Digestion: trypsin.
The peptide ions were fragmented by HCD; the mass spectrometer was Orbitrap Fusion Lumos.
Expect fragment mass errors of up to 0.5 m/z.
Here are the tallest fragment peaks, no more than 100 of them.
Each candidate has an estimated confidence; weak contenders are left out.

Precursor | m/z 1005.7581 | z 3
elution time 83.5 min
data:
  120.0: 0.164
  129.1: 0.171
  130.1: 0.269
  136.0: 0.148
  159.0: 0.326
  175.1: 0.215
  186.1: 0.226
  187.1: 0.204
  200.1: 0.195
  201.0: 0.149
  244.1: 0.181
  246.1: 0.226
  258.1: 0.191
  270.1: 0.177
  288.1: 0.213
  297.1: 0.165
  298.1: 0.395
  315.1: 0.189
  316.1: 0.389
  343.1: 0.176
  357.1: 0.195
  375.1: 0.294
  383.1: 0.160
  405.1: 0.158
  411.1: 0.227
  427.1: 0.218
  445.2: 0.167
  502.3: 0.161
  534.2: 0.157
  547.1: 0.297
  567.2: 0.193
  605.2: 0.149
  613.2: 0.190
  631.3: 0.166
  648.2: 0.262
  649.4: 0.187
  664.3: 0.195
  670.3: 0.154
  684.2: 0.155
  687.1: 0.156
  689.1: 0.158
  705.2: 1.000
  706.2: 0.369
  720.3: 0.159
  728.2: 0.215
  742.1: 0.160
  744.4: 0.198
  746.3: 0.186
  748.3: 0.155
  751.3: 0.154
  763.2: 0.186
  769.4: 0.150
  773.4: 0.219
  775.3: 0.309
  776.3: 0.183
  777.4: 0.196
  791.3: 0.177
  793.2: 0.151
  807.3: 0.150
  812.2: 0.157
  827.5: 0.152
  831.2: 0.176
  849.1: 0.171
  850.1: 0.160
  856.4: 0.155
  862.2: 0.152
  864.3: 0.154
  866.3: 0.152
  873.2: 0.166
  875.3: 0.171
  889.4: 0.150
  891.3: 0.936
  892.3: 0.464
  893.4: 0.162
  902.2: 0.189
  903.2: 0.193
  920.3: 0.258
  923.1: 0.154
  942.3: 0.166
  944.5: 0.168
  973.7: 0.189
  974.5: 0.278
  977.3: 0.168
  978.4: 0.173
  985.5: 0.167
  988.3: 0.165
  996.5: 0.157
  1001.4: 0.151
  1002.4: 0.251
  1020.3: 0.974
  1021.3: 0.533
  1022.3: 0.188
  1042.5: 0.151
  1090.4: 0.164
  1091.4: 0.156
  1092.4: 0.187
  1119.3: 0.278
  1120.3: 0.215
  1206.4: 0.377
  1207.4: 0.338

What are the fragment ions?
mz,ion
175.1,y1 +R
246.1,y2 +A
375.1,y3 +E
547.1,y5 +GD
648.2,y6 +T
705.2,y7 +G
891.3,y8 +W
1020.3,y9 +E
1119.3,y10 +V
1206.4,y11 +S
316.1,b2 +EW
849.1,b7
920.3,b8 +A
769.4,b13(2+)
357.1,y3-H2O
1002.4,y9-H2O
427.1,b3-H2O
684.2,b6-H2O
831.2,b7-H2O
902.2,b8-H2O
288.1,a2
159.0,Imm-W
706.2,y7 13C
892.3,y8 13C
1021.3,y9 13C
1120.3,y10 13C
1207.4,y11 13C

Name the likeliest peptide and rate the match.
EWEADAM(ox)AWVANM(ox)SGQSVEWGTGDEAR - 98%